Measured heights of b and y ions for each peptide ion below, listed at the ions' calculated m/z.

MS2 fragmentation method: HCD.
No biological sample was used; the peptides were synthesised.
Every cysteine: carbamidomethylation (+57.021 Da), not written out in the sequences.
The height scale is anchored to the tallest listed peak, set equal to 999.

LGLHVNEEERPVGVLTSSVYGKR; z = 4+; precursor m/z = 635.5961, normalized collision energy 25
<pre>
171.113 (88) = b2
175.119 (115) = y1
262.153 (195) = y4^2
311.687 (120) = y5^2
355.203 (207) = y6^2
360.235 (382) = y3
398.719 (381) = y7^2
421.256 (189) = b4
449.243 (425) = y8^2
505.785 (130) = y9^2
520.324 (89) = b5
523.299 (878) = y4
548.302 (61) = b15^3
549.977 (392) = y15^3
581.984 (365) = b16^3
592.992 (166) = y16^3
622.367 (459) = y5
674.020 (251) = y18^3
707.043 (401) = y19^3
709.399 (348) = y6
715.873 (213) = b13^2
752.729 (352) = y20^3
763.410 (98) = b7
765.407 (999) = b14^2
796.431 (437) = y7
809.431 (95) = y22^3
821.949 (680) = b15^2
872.473 (164) = b16^2
892.452 (145) = b8
897.479 (242) = y8
959.505 (216) = b18^2
1009.039 (104) = b19^2
</pre>

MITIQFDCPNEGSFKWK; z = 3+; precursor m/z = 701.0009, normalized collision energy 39
<pre>
147.113 (518) = y1
245.132 (999) = b2
333.192 (900) = y2
346.180 (599) = b3
461.287 (365) = y3
546.777 (112) = y9^2
608.355 (293) = y4
626.793 (58) = y10^2
695.388 (156) = y5
752.409 (382) = y6
881.452 (201) = y7
995.495 (181) = y8
1092.547 (703) = y9
1252.578 (166) = y10
1367.605 (122) = y11
1514.673 (72) = y12
</pre>

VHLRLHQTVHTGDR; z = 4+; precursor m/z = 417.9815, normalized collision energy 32
<pre>
175.119 (372) = y1
224.611 (52) = y4^2
237.135 (353) = b2
253.664 (21) = b4^2
290.146 (28) = y2
293.141 (248) = y5^2
342.675 (32) = y6^2
347.167 (390) = y3
350.219 (23) = b3
378.735 (65) = b6^2
407.904 (9) = b10^3
440.569 (35) = y11^3
442.764 (158) = b7^2
448.215 (999) = y4
457.228 (10) = y8^2
478.264 (423) = y12^3
493.288 (329) = b8^2
498.936 (8) = b13^3
506.320 (22) = b4
523.950 (312) = y13^3
525.757 (21) = y9^2
542.822 (36) = b9^2
582.299 (17) = y10^2
585.274 (497) = y5
619.404 (19) = b5
660.350 (33) = y11^2
684.342 (117) = y6
716.892 (75) = y12^2
756.463 (78) = b6
785.390 (109) = y7
913.449 (25) = y8
985.569 (44) = b8
1084.637 (9) = b9
</pre>

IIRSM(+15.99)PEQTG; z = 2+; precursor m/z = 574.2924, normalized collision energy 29
<pre>
177.087 (734) = y2
227.175 (136) = b2
305.146 (179) = y3
309.176 (93) = b5^2
357.702 (57) = b6^2
383.277 (180) = b3
422.223 (503) = b7^2
434.188 (9) = y4
470.309 (46) = b4
486.253 (548) = b8^2
531.241 (277) = y5
536.776 (477) = b9^2
617.344 (999) = b5
678.276 (7) = y6
714.397 (23) = b6
765.308 (10) = y7
843.439 (592) = b7
921.409 (128) = y8
971.498 (503) = b8
1034.494 (28) = y9
</pre>